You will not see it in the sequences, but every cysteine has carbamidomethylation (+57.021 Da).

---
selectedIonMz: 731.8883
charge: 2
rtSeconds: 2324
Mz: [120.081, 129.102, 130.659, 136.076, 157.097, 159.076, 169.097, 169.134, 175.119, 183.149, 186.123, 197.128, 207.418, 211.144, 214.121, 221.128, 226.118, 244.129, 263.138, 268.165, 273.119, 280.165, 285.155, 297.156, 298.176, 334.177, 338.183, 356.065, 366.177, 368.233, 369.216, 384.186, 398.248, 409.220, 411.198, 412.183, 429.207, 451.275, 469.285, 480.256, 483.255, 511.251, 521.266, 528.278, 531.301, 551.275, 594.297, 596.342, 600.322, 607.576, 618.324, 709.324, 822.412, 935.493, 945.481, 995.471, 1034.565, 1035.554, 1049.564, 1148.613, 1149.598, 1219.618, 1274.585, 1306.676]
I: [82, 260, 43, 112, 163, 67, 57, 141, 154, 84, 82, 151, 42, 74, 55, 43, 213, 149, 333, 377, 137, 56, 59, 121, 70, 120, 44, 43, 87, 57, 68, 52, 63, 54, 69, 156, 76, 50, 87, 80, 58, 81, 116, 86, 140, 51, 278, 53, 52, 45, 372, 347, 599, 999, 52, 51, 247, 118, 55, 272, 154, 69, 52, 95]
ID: GVSANVLLDNAAYR - 0.99
Chemical formula: C63H103N19O21
Intensity explained: 57%
Backbone bonds with an ion: 12 of 13
Residues whose order the peaks leave open: G1-V2
Peak identities: 129.102 = a2; 136.076 = imm Y; 157.097 = b2; 159.076 = int SA; 175.119 = y1; 226.118 = b3-H2O; 244.129 = b3; 273.119 = int SAN; 285.155 = int ANV; 297.156 = b4-H2O; 338.183 = y2; 409.220 = y3; 411.198 = b5-H2O; 412.183 = b5-NH3; 429.207 = b5; 480.256 = y4; 511.251 = b6-NH3; 528.278 = b6; 594.297 = y5; 709.324 = y6; 822.412 = y7; 935.493 = y8; 1034.565 = y9; 1148.613 = y10; 1306.676 = y12

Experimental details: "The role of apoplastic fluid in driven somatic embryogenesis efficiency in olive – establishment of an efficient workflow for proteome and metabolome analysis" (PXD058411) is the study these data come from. Sample from Olea europaea subsp. europaea. Sample details: strain: cultivar Galega vulgar, embryogenic line; material: conditioned culture medium (secretome). Digest: trypsin. Spectra were acquired on Orbitrap Exploris 240.